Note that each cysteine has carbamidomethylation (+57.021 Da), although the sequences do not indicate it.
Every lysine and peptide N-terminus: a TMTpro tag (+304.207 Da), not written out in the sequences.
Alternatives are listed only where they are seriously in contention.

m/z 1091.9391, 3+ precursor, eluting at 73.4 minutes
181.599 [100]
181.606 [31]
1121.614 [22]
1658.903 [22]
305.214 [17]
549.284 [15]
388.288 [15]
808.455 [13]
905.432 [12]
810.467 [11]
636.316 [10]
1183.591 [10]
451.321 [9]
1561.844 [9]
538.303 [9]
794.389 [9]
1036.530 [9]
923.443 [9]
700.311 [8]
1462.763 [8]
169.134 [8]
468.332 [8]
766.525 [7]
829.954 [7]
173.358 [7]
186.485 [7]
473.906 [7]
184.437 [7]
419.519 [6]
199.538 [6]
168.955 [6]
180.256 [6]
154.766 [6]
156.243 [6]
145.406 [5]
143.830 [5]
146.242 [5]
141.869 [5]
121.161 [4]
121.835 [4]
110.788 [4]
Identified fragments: 305.214 = intact tag | 451.321 = y1 | 538.303 = int(PPPVF) | 549.284 = b2 | 636.316 = b3 | 808.455 = b8 2+ | 810.467 = y5 | 829.954 = y13 2+ | 905.432 = b5-H2O | 923.443 = b5 | 1036.530 = b6 | 1121.614 = y8 | 1183.591 = b7 | 1561.844 = y12 | 1658.903 = y13
Peptide: EDSWTLFKPPPVFPVDNSSAK (almost certain, 99%)
Mass error: +1.6 ppm | Share of listed intensity explained: 39% | From protein: FMR1-interacting protein NUFIP2 (Nufip2, Q5F2E7) | Observed mass: 3272.795 Da | Order not shown by the fragments: E1-D2, W4-T5, P10-F13, P14-D16, N17-A20

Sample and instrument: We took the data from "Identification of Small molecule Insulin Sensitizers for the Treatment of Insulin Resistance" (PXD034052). Sample from Mus musculus. The sample: multiplex: pooled TMTpro-16plex channels of mixed experimental conditions. Proteins were cut into peptides with trypsin. Measured on Orbitrap Eclipse (HCD).